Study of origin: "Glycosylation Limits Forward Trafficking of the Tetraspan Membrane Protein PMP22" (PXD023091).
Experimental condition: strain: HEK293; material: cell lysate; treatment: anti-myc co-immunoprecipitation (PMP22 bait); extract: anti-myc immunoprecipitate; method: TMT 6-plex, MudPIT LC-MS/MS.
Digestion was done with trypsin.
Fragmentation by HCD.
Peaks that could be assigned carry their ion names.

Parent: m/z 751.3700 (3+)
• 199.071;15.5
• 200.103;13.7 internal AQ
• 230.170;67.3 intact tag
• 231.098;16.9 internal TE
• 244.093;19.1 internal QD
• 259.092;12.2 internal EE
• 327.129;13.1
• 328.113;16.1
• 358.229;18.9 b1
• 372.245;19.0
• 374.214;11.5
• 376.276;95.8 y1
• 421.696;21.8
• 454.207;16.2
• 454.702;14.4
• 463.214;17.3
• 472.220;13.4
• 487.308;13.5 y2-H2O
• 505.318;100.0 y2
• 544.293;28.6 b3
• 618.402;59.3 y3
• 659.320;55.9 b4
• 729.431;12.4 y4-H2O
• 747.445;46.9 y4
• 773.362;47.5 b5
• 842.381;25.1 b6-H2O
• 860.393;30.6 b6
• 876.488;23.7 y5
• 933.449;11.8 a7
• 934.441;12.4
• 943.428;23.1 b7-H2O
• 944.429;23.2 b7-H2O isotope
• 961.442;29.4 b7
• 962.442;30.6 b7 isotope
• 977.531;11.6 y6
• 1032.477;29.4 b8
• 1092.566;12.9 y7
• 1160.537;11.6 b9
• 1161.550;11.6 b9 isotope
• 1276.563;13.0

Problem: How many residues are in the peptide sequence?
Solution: Its length is 16 residues.

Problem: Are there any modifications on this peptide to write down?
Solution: Yes, it carries a TMT 6/10/11-plex tag on the N-terminus and a TMT 6/10/11-plex tag on K16.

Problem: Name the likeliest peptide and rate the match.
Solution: [TMT6plex]-QGEDNSTAQDTEELEK[TMT6plex] (almost certain)

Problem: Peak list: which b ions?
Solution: b1, b3, b4, b5, b6, b7, b8 and b9.

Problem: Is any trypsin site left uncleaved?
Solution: There are none.